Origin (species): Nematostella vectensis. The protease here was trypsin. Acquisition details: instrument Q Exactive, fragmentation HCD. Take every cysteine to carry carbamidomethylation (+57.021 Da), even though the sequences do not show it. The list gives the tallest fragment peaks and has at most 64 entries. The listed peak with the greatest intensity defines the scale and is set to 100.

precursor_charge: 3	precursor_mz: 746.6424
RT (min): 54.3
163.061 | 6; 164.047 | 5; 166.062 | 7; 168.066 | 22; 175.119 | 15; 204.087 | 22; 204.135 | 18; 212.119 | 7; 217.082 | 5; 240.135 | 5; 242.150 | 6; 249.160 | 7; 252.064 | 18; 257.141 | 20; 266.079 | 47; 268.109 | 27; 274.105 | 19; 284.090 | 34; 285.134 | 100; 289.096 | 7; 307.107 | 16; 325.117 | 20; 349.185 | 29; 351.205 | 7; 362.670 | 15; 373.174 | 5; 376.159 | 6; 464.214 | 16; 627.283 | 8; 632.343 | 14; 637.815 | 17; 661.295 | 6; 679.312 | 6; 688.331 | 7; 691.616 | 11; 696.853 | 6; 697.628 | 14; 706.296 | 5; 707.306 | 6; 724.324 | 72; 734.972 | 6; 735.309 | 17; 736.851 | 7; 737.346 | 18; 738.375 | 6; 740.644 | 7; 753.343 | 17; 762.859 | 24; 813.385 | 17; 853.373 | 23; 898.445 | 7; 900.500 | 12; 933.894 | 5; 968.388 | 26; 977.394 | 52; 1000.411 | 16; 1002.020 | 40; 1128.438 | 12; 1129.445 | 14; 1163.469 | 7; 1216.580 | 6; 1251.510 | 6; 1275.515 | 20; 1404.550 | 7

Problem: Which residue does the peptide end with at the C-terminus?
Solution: Residue: arginine (R).

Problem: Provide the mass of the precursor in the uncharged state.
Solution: 2236.905 Da. Working: subtract the proton mass 1.00728 from the m/z, then multiply by 3.

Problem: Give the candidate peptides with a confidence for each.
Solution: {"FHSNGYKEFCDEPYDSSR": "99%"}

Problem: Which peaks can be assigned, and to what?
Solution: 175.119 y(1) | 257.141 a(2) | 285.134 b(2) | 349.185 y(3) | 362.670 y(6)++ | 464.214 y(4) | 627.283 y(5) | 697.628 y(17)+++ | 706.296 b(6) | 707.306 y(6)-NH3 | 724.324 y(6) | 740.644 precursor-H2O+++ | 853.373 y(7) | 933.894 y(15)++ | 968.388 y(8) | 977.394 y(16)++ | 1128.438 y(9) | 1129.445 y(9) isotope | 1275.515 y(10) | 1404.550 y(11)